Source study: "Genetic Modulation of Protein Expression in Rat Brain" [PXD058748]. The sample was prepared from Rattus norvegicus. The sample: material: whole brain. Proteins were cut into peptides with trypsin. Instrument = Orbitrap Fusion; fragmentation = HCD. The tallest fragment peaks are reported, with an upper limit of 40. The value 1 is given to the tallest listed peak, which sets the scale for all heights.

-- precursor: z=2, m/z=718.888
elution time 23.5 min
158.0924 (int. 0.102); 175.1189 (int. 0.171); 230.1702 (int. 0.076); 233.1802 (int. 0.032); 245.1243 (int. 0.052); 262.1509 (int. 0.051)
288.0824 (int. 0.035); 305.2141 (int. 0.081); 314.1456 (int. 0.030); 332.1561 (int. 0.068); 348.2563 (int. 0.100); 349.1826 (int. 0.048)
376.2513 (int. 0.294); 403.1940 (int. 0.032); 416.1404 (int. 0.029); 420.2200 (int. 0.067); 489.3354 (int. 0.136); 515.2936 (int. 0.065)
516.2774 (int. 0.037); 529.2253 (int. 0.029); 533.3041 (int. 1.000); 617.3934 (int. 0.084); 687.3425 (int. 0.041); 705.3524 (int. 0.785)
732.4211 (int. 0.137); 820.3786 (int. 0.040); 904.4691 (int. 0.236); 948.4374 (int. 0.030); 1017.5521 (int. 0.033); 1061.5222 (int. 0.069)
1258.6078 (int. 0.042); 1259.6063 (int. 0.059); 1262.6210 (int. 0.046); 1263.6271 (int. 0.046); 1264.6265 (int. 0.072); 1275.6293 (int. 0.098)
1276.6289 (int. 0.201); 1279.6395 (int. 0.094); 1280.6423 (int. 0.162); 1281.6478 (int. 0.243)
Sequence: (+304.21)-ALQDGDLASSR (prob. 0.99)
PTMs: a TMTpro tag on the N-terminus
Theoretical neutral mass: 1435.7592 Da
Matched intensity: 76%
Cleavages seen: 9 of 10
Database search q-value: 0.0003
Residues whose order the peaks leave open: G5-D6
Peak identities: 533.30 [y5]; 705.35 [y7]; 376.25 [b1]; 904.47 [b6]; 175.12 [y1]; 732.42 [b4]; 489.34 [b2]; 158.09 [y1-17]; 348.26 [a1]; 617.39 [b3]; 305.21 [cleaved tag]; 1061.52 [y10]; 332.16 [y3-17]; 420.22 [y4]; 515.29 [y5-18]; 245.12 [y2-17]; 262.15 [y2]; 349.18 [y3]; 687.34 [y7-18]; 820.38 [y8]; 516.28 [y5-17]; 288.08 [internal DGD]; 1017.55 [b7]; 403.19 [y4-17]; 948.44 [y9]; 416.14 [internal QDGD]